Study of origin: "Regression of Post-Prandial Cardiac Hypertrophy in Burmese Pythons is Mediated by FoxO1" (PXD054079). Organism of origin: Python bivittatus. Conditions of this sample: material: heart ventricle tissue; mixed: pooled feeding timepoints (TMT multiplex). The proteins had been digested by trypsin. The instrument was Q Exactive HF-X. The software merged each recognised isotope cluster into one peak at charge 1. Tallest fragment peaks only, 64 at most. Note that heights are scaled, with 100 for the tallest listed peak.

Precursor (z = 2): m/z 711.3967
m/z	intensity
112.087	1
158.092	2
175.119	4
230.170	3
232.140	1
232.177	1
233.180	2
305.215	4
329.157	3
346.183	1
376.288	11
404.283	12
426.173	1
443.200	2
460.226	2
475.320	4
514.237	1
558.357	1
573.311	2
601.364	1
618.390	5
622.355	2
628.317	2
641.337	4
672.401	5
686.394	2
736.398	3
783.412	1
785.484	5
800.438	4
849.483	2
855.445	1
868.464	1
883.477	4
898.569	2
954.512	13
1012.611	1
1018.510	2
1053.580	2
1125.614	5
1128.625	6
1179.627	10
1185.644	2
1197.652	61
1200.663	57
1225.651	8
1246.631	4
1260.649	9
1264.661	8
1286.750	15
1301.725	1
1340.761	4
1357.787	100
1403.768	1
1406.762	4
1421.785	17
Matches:
  [TMTpro]-VAM[Oxidation]NILNNGR (prob. 90%)
PTMs: a TMTpro tag on the N-terminus and oxidation on M3 | Calculated mass: 1420.7781 Da | Precursor error: +0.5 ppm | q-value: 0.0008 | Residues the ladder does not order: none
Labelled peaks:
Imm-R-NH3: 112.087
y1-NH3: 158.092
y1: 175.119
y2: 232.140
whole tag: 305.215
y3-NH3: 329.157
y3: 346.183
a1: 376.288
b1: 404.283
y4-NH3: 443.200
y4: 460.226
b2: 475.320
b3-CH4SO: 558.357
y5: 573.311
b3: 622.355
b4-CH4SO: 672.401
y6: 686.394
b4: 736.398
y7-NH3: 783.412
b5-CH4SO: 785.484
y7: 800.438
b5: 849.483
y8-CH4SO: 883.477
b6-CH4SO: 898.569
y9-CH4SO: 954.512
b7-CH4SO: 1012.611
y9: 1018.510
precursor: 1421.785